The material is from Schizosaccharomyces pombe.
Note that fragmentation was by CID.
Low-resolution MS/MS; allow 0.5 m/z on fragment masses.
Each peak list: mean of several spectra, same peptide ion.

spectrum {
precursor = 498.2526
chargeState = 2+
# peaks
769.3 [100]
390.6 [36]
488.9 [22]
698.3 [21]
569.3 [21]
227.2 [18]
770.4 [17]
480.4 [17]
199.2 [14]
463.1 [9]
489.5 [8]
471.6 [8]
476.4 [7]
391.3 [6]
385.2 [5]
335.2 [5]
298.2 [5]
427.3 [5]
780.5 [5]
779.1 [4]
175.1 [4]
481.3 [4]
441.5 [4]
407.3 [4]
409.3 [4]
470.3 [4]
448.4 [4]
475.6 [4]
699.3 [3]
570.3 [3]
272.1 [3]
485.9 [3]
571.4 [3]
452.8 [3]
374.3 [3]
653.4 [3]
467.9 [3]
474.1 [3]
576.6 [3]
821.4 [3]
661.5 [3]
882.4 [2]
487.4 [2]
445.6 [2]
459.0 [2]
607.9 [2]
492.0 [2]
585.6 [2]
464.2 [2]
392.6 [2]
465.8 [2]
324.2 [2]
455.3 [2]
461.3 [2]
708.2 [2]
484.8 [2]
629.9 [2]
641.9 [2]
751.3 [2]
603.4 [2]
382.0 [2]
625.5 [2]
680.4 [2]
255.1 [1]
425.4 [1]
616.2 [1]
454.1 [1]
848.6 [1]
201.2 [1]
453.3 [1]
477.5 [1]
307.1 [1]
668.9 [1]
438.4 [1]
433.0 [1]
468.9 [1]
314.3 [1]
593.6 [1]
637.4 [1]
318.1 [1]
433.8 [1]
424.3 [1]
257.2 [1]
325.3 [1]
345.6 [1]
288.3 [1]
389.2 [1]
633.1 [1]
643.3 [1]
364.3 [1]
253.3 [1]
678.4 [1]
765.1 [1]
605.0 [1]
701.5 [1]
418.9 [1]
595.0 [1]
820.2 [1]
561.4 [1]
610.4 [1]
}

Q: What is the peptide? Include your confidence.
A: LLAEAYC[Carbamidomethyl]R
P(correct): 0.99

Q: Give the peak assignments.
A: 175.1 -> y1 +R; 335.2 -> y2 +C[Carbamidomethyl]; 569.3 -> y4 +AY; 698.3 -> y5 +E; 769.3 -> y6 +A; 385.2 -> y6++; 882.4 -> y7 +L; 227.2 -> b2 +LL; 298.2 -> b3 +A; 427.3 -> b4 +E; 661.5 -> b6 +AY; 821.4 -> b7 +C[Carbamidomethyl]; 409.3 -> b4-H2O; 199.2 -> a2; 470.3 -> a5; 480.4 -> b5-H2O or y3-H2O; 489.5 -> p-H2O++; 570.3 -> y4 iso1; 699.3 -> y5 iso1; 770.4 -> y6 iso1